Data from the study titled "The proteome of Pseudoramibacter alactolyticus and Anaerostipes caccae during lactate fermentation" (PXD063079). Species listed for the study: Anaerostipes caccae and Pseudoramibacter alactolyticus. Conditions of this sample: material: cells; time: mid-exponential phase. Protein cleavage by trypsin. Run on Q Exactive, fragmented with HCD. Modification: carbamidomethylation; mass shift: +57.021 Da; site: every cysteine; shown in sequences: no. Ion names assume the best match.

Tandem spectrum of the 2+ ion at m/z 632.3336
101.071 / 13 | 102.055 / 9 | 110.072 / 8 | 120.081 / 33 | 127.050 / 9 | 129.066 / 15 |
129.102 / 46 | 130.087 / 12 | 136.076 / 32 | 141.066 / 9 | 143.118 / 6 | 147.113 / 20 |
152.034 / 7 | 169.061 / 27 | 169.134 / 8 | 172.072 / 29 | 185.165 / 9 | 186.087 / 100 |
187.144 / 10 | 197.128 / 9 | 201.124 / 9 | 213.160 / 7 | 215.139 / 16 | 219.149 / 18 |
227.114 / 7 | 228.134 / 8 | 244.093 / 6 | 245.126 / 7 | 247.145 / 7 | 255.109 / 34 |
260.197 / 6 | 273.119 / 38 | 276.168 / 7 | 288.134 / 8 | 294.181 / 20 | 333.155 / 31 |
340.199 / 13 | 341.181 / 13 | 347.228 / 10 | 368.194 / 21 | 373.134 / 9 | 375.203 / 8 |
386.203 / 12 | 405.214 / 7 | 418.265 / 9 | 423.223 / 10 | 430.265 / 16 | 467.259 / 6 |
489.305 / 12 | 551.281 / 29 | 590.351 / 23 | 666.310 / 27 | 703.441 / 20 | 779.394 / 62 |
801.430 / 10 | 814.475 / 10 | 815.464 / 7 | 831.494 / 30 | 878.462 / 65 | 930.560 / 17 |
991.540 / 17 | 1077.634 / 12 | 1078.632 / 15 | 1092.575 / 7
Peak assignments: y1 (147.113), y2 (294.181), y3 (423.223), y5 (551.281), y6 (666.310), y7 (779.394), y8 (878.462), y9 (991.540), b2 (172.072), b3 (273.119), b4 (386.203), y1-H2O (129.102), y1-NH3 (130.087), y2-H2O (276.168), y3-H2O (405.214), b3-H2O (255.109), b4-H2O (368.194), b5-H2O (467.259), a3 (245.126), int. GA-CO (101.071), int. GA (129.066), int. LV-CO (185.165), int. TL-CO (187.144), int. TL-H2O (197.128), int. LV (213.160), int. TL (215.139), int. DGA (244.093), int. DGAE (373.134), imm(E) (102.055), imm(F) (120.081)
Proposed sequence: GNTLVIDGAEFK (confident, 99%)
Modifications: none; Formula: C56H90N14O19; Theoretical neutral mass: 1262.6507 Da; Cleavages seen: 9 of 11; Order taken from the database: G1-N2, G8-A9
Probably co-isolated: GQFVQITAASLK, charge 2, m/z 631.86; its peaks: b2 (186.087), y2 (260.197), b3 (333.155), y3 (347.228), y4 (418.265), y5 (489.305), y6 (590.351), y8 (831.494), y9 (930.560), y10 (1077.634)